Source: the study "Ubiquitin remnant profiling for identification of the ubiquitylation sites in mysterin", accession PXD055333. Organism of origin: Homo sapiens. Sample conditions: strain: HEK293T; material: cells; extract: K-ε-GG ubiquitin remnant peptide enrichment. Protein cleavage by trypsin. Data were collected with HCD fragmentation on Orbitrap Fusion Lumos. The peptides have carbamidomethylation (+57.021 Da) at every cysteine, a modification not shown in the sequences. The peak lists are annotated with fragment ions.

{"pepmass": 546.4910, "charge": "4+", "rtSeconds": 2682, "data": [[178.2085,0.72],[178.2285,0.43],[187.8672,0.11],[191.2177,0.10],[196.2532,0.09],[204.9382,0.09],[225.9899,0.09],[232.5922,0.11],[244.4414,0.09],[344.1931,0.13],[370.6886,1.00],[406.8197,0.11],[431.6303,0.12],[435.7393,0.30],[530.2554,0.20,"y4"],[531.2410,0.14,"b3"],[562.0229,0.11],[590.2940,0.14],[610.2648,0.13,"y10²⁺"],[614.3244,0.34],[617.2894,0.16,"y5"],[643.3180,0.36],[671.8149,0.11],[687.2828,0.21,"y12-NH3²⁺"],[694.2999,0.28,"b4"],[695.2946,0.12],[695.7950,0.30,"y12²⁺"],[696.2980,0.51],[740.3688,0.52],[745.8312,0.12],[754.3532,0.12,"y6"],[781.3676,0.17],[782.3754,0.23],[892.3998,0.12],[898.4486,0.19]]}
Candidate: K[+114.0429]CQYVGNCSFAHSPEER (fairly high, 90%)
Modifications: a diglycine remnant of ubiquitin on K1
Monoisotopic mass: 2181.9320 Da
Residues the ladder does not order: K1-Q3, G6-N7, C8-A11, P14-R17